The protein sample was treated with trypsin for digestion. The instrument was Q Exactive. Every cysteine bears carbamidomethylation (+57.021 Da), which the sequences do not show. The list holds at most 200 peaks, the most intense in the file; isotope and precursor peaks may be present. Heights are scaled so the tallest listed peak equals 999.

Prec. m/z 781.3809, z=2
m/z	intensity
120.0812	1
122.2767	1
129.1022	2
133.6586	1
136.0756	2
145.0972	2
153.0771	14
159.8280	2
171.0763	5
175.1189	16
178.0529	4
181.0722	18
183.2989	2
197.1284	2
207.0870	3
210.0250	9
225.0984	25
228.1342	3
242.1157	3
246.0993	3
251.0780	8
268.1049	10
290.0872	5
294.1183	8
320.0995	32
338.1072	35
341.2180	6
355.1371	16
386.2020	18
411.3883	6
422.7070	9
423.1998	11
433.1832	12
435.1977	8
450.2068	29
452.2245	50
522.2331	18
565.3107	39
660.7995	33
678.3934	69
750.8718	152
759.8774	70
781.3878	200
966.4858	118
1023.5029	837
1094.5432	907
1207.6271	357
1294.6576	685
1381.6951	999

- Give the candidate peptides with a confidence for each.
    [+43.0058]-HSSLAGCQIINYR, probability 0.90

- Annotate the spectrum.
  imm(Y) 136.0756, a1 153.0771, y1 175.1189, b1 181.0722, internal-IN 228.1342, b2 268.1049, internal-IIN 341.2180, b3 355.1371, y3-NH3 435.1977, b4-H2O 450.2068, y3 452.2245, y4 565.3107, y5 678.3934, y7 966.4858, y8 1023.5029, y9 1094.5432, y10 1207.6271, y11 1294.6576, y12 1381.6951